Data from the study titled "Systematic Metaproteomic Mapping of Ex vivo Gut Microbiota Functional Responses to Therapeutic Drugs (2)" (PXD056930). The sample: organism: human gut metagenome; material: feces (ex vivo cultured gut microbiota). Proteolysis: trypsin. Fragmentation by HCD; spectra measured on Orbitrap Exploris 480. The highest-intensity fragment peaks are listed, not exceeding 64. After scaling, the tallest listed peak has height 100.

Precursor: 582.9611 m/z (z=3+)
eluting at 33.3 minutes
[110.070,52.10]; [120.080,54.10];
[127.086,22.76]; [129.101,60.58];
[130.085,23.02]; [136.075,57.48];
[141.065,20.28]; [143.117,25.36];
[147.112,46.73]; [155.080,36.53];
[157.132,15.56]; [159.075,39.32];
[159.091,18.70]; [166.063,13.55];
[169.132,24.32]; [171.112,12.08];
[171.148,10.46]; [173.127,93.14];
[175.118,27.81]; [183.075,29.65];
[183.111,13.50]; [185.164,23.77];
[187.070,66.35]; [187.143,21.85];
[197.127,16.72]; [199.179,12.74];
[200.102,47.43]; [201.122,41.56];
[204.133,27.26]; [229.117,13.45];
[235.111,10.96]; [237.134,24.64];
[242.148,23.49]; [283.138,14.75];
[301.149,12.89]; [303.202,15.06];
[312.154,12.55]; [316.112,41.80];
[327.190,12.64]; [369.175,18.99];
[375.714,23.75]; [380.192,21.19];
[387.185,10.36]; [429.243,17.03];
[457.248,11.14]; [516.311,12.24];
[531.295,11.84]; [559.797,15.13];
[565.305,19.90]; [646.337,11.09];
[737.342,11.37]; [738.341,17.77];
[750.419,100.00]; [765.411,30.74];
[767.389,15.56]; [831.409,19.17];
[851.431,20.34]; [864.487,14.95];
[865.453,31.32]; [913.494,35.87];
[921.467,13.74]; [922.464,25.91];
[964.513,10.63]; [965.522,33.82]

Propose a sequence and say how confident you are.
GEEVVDGPVDPHDILR [99%]

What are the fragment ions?
110.07,imm(H)
159.08,a2
175.12,y1
187.07,b2
312.15,internal PVD
316.11,b3
327.19,y5^2
369.18,internal VDGP
375.71,y6^2
516.31,y4
559.80,y10^2
750.42,y6
865.45,y7
964.51,y8

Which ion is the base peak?
The m/z 750.419 peak is y6, meaning the last 6 residues (PHDILR), charge 1+.

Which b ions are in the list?
b2 and b3.

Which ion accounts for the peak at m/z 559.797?
m/z 559.797 is y10^2: the last 10 residues (GPVDPHDILR), charge 2+.